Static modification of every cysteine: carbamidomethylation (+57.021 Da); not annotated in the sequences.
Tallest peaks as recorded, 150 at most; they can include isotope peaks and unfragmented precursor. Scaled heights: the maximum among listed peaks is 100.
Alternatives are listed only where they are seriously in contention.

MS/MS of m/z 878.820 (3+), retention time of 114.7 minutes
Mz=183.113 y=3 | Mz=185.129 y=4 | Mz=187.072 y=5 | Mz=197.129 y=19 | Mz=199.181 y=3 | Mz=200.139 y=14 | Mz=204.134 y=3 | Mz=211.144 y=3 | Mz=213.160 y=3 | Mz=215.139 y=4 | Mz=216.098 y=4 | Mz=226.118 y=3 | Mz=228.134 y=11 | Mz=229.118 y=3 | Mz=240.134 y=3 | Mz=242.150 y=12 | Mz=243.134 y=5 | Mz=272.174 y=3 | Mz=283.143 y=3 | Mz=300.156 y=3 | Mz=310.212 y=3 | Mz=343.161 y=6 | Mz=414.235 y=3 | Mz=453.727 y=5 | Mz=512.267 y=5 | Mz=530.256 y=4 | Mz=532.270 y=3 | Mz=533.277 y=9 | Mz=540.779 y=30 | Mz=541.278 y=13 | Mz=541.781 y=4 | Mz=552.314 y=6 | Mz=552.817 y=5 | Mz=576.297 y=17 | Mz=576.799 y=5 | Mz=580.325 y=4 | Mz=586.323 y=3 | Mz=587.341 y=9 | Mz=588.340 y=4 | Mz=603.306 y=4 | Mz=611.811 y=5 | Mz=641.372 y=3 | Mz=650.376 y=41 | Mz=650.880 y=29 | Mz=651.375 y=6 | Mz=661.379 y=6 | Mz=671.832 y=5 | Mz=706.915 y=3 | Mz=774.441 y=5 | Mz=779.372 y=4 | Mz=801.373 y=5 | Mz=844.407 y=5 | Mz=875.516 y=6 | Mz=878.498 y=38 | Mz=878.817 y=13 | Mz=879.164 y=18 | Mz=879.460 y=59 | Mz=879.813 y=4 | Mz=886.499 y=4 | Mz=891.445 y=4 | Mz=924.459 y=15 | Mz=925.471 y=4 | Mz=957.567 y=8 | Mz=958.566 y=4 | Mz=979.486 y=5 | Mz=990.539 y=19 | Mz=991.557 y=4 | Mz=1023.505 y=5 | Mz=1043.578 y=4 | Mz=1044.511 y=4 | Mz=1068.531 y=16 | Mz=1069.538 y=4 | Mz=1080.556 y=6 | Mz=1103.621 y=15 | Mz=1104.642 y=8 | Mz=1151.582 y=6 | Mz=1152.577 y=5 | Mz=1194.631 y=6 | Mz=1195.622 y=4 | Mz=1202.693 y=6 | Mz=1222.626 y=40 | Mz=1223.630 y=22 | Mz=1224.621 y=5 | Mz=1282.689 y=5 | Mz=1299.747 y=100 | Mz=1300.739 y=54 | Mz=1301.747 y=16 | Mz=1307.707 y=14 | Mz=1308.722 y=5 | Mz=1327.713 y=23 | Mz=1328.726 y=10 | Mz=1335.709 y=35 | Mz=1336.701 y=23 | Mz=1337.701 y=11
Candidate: RFLYETNVGAALPVIDTLKNMLR
Chance of being right: 99%
Mods: none; Elemental formula: C119H196N32O33S; Theoretical neutral mass: 2633.4363 Da; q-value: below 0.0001; Species: Myxococcus xanthus; Neutral mass: 2633.438 Da; Order taken from the database: R1-Y4, E5-N7, T17-L18, K19-R23
Explained peaks:
1299.747 → y11
1300.739 → y11 isotope
650.376 → y11++
1222.626 → b11
1335.709 → b12
540.779 → b9++
650.880 → y11++ isotope
1336.701 → b12 isotope
1223.630 → b11 isotope
197.129 → internal PV
990.539 → y8
576.297 → b10++
1301.747 → y11 2nd isotope
924.459 → b7
1103.621 → y9
1307.707 → a12
541.278 → b9++ isotope
878.817 → prec+++
228.134 → internal VGA
1337.701 → b12 2nd isotope
661.379 → y5
875.516 → y7
1194.631 → a11
552.314 → y9++
1080.556 → b9
1151.582 → b10
1202.693 → y10
453.727 → b7-H2O++
576.799 → b10++ isotope
611.811 → b11++
552.817 → y9++ isotope
1152.577 → b10 isotope
512.267 → b8++
185.129 → internal AL
603.306 → b11-NH3++
541.781 → b9++ 2nd isotope
216.098 → internal TN
580.325 → b4
215.139 → internal TL
310.212 → internal LPV
706.915 → y12++
641.372 → y11-H2O++
213.160 → internal VI
532.270 → b9-NH3++
229.118 → internal ID
211.144 → internal LP

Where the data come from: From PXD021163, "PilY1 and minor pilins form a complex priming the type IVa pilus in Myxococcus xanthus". The sample is from Myxococcus xanthus DK 1622. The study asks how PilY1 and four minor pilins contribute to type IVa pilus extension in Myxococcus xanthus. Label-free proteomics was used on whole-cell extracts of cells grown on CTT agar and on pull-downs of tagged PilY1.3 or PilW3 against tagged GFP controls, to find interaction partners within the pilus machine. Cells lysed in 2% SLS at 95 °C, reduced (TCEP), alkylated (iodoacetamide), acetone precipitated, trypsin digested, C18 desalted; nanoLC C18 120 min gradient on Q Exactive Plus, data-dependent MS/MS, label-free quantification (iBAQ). Conditions of this sample: strain: DK1622 derivative. Digestion of the proteins employed trypsin.